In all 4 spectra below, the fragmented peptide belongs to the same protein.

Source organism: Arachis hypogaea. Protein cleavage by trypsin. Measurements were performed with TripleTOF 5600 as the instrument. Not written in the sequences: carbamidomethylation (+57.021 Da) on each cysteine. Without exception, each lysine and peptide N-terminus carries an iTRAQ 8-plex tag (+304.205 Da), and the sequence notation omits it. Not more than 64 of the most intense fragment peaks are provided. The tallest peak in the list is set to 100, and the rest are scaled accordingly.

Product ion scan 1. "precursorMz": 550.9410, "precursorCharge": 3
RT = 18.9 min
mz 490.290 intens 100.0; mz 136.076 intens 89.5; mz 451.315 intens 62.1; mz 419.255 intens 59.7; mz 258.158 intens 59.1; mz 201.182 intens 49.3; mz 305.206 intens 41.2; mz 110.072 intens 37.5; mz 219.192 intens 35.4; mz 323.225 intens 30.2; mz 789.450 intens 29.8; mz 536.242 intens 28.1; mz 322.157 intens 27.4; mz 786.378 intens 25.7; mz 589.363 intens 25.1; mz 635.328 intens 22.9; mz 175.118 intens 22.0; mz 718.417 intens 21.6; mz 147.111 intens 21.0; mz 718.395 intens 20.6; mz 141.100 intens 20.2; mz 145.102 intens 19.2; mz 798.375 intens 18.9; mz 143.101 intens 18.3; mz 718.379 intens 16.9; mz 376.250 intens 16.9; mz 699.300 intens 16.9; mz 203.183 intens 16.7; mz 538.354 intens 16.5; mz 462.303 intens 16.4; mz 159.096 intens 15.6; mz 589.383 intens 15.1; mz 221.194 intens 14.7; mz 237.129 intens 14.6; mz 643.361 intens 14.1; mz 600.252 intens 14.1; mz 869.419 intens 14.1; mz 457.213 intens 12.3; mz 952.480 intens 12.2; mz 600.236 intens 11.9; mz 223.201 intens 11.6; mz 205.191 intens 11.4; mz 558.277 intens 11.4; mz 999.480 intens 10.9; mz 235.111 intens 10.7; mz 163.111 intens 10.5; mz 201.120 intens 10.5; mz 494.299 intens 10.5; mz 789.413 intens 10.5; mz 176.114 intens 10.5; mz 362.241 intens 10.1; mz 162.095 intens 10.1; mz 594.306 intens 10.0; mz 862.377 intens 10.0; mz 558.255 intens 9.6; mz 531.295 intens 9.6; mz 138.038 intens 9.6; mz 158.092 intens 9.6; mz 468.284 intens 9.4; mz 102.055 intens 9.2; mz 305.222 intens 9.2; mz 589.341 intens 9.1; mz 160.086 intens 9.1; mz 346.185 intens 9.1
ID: NAVEAYVYDM(ox)R
Posterior probability: 99%
Competing matches: nothing close
Labelled peaks: 175.118 (y(1)); 322.157 (y(2)); 600.252 (y(4)); 699.300 (y(5)); 862.377 (y(6)); 419.255 (b(1)); 490.290 (b(2)); 589.363 (b(3)); 718.395 (b(4)); 789.450 (b(5)); 158.092 (y(1)-NH3); 258.158 (y(2)-CH4SO); 536.242 (y(4)-CH4SO); 798.375 (y(6)-CH4SO); 869.419 (y(7)-CH4SO); 462.303 (a(2)); 102.055 (immonium E); 136.076 (immonium Y)

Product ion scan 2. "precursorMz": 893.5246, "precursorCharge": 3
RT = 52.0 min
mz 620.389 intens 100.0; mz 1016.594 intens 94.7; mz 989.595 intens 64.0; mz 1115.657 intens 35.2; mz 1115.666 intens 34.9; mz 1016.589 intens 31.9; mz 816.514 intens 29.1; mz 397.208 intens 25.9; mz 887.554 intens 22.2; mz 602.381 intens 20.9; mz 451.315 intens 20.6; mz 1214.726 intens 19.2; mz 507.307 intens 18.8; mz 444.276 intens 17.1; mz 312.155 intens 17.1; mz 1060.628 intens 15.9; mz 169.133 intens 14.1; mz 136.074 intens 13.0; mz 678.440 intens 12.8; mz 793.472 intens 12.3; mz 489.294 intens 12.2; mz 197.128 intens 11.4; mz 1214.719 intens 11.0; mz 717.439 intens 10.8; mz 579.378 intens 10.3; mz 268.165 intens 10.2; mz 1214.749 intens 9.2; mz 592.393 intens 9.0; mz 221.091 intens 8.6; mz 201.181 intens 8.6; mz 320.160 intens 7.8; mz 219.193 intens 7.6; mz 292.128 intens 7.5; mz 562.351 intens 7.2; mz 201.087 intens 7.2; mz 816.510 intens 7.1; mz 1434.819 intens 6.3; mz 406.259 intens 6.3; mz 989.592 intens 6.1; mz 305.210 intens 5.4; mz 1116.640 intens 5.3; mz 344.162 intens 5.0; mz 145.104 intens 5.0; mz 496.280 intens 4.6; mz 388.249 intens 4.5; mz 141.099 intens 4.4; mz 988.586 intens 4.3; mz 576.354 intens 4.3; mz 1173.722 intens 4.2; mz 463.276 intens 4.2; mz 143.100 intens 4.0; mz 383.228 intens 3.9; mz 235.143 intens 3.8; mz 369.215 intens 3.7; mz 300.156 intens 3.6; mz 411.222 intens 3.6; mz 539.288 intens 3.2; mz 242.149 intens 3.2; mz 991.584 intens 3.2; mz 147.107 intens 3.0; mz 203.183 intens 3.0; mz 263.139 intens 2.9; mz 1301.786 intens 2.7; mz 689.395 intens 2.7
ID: TTIPVAEVVYGALAPVDVQK
Posterior probability: 99%
Competing matches: nothing close
Labelled peaks: 451.315 (y(1)); 579.378 (y(2)); 678.440 (y(3)); 793.472 (y(4)); 989.592 (y(6)); 1060.628 (y(7)); 1173.722 (y(8)); 1301.786 (y(10)); 406.259 (b(1)); 507.307 (b(2)); 620.389 (b(3)); 717.439 (b(4)); 816.514 (b(5)); 887.554 (b(6)); 1016.594 (b(7)); 1115.657 (b(8)); 1214.726 (b(9)); 1434.819 (b(11)); 562.351 (y(2)-NH3); 489.294 (b(2)-H2O); 602.381 (b(3)-H2O); 592.393 (a(3)); 169.133 (internal PV-CO); 197.128 (internal PV); 201.087 (internal AE); 221.091 (internal YG); 235.143 (internal VY-CO); 242.149 (internal GAL); 263.139 (internal VY); 268.165 (internal PVA); 292.128 (internal YGA); 300.156 (internal VAE); 312.155 (internal PVD); 320.160 (internal VYG); 397.208 (internal PVAE); 411.222 (internal PVDV); 496.280 (internal PVAEV); 136.074 (immonium Y); 305.210 (intact tag)

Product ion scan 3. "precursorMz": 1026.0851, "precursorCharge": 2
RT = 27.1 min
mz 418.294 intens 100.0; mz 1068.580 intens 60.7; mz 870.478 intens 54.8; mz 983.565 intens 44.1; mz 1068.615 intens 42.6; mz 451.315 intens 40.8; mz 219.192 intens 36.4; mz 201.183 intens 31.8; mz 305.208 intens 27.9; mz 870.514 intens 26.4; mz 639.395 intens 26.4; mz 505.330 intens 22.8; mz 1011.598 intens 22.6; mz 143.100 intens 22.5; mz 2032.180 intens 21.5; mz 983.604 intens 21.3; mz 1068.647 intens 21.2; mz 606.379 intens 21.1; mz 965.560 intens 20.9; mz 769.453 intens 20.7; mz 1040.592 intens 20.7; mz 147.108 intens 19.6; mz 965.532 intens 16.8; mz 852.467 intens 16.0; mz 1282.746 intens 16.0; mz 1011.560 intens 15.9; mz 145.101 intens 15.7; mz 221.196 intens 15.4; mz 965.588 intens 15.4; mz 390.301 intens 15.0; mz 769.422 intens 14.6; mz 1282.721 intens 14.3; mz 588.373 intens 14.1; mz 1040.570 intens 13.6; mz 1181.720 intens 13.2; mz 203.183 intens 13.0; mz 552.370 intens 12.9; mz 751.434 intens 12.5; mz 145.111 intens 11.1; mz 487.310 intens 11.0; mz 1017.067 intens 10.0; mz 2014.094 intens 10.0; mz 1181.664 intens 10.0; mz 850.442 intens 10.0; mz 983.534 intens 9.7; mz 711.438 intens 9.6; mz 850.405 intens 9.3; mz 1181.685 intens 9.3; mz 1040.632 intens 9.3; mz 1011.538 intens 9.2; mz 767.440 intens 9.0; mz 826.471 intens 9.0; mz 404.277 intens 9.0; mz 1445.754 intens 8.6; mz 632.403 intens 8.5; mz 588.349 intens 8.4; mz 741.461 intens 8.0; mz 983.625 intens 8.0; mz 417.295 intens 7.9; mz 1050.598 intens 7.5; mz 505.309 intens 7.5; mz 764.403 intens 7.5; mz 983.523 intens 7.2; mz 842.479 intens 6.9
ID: ISTYTIGPFQSTK
Posterior probability: 99%
Competing matches: nothing close
Labelled peaks: 451.315 (y(1)); 552.370 (y(2)); 639.395 (y(3)); 1011.560 (y(6)); 1068.615 (y(7)); 1181.685 (y(8)); 1282.721 (y(9)); 418.294 (b(1)); 505.330 (b(2)); 606.379 (b(3)); 769.453 (b(4)); 870.478 (b(5)); 983.565 (b(6)); 1040.592 (b(7)); 1050.598 (y(7)-H2O); 487.310 (b(2)-H2O); 588.373 (b(3)-H2O); 751.434 (b(4)-H2O); 852.467 (b(5)-H2O); 965.560 (b(6)-H2O); 390.301 (a(1)); 1017.067 (precursor-H2O++)

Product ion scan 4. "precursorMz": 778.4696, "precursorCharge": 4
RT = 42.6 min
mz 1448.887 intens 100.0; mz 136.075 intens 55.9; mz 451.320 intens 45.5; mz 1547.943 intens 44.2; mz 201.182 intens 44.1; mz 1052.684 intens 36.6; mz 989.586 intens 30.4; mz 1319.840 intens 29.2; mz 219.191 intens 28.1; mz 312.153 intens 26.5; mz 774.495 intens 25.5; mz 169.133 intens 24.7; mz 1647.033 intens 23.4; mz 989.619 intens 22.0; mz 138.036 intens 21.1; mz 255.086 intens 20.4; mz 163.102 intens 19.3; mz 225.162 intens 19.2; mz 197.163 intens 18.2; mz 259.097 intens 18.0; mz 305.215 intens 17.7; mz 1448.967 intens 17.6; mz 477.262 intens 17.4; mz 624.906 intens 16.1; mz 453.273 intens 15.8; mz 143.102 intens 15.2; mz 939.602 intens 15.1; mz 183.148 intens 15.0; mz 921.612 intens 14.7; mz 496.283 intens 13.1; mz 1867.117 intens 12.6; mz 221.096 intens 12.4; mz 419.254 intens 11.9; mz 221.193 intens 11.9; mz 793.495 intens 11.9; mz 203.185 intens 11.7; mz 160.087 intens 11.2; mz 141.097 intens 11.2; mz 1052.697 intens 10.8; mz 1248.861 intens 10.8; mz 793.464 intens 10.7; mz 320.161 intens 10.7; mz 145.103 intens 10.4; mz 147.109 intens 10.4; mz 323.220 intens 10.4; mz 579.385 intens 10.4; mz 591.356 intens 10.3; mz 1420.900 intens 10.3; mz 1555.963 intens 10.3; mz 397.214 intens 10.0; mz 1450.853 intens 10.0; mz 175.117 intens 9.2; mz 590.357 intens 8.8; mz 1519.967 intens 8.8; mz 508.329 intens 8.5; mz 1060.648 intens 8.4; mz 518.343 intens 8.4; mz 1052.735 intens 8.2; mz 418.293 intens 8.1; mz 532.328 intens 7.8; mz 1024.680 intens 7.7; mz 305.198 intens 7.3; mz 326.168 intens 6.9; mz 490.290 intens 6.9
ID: KTTIPVAEVVYGALAPVDVQK
Posterior probability: 99%
Competing matches: nothing close
Labelled peaks: 451.320 (y(1)); 579.385 (y(2)); 793.464 (y(4)); 989.586 (y(6)); 1060.648 (y(7)); 939.602 (b(3)); 1052.697 (b(4)); 624.906 (b(6)++); 1319.840 (b(7)); 1448.887 (b(8)); 1547.943 (b(9)); 774.495 (b(9)++); 1647.033 (b(10)); 1867.117 (b(12)); 921.612 (b(3)-H2O); 518.343 (b(4)-NH3++); 1420.900 (a(8)); 1519.967 (a(9)); 312.153 (internal PVD); 320.161 (internal VYG); 136.075 (immonium Y); 305.215 (intact tag)

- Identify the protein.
  Uncharacterized protein (Ahy_A07g037359, A0A445CIH8).